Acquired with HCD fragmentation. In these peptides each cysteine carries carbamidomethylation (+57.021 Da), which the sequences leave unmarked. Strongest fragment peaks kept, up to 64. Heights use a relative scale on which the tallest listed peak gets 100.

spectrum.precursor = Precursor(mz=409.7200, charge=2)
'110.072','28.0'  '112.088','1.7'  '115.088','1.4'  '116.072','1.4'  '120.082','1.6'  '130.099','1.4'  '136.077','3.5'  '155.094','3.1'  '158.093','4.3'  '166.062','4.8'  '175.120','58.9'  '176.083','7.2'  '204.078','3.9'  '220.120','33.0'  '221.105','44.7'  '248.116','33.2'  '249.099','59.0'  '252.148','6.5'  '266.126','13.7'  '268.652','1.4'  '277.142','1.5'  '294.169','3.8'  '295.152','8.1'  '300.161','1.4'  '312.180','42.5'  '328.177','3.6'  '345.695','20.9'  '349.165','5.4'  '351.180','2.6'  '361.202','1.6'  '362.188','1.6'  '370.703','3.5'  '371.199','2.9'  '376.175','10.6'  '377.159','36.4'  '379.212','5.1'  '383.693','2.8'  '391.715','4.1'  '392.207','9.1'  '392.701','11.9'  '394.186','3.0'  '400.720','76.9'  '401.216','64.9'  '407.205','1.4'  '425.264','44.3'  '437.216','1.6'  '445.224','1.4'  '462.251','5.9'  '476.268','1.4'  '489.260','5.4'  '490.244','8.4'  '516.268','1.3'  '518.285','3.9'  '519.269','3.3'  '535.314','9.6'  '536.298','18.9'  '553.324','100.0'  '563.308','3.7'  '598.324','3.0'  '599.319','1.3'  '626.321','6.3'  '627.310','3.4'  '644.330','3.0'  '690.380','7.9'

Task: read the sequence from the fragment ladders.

Neutral precursor mass: 817.425 Da, from m/z 409.7200 at charge 2+.

The y ladder begins at 19.018 (water plus a proton) and is read from the C-terminus:
y1 175.120: +156.102 = R
y2 312.180: +137.060 = H
y3 425.264: +113.084 = L/I
y4 553.324: +128.060 = Q
y5 690.380: +137.056 = H
MH+ exceeds the last y ion by 128.05, corresponding to Q

b ladder as read from the N-terminus, with a proton (1.007) as the base:
b2 266.126: +265.119 = possibly H + Q (order not shown)
b3 394.186: +128.060 = Q
b5 644.330: +250.144 = possibly H + L/I (order not shown)
Whole peptide (MH+, less water) minus the last b ion: 156.09 = R

We match the spectrum to QHQIHR, calculated mass 817.431 Da. The masses do not tell L from I, so that choice is not read from the ladders.

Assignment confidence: 90%
Peaks accounted for: y1 at 175.120 | y2 at 312.180 | y3 at 425.264 | y4 at 553.324 | y5 at 690.380 | y5 2+ at 345.695 | b2 at 266.126 | b3 at 394.186 | b5 at 644.330 | y1-NH3 at 158.093 | y2-H2O at 294.169 | y2-NH3 at 295.152 | y4-H2O at 535.314 | y4-NH3 at 536.298 | y4-NH3 2+ at 268.652 | b2-H2O at 248.116 | b2-NH3 at 249.099 | b3-H2O at 376.175 | b3-NH3 at 377.159 | b4-H2O at 489.260 | b4-NH3 at 490.244 | b5-H2O at 626.321 | b5-NH3 at 627.310 | parent-H2O 2+ at 400.720 | parent-NH3 2+ at 401.216 | int(HQI) at 379.212 | int(HQIH) at 516.268 | Imm-H at 110.072 | Imm-R-NH3 at 112.088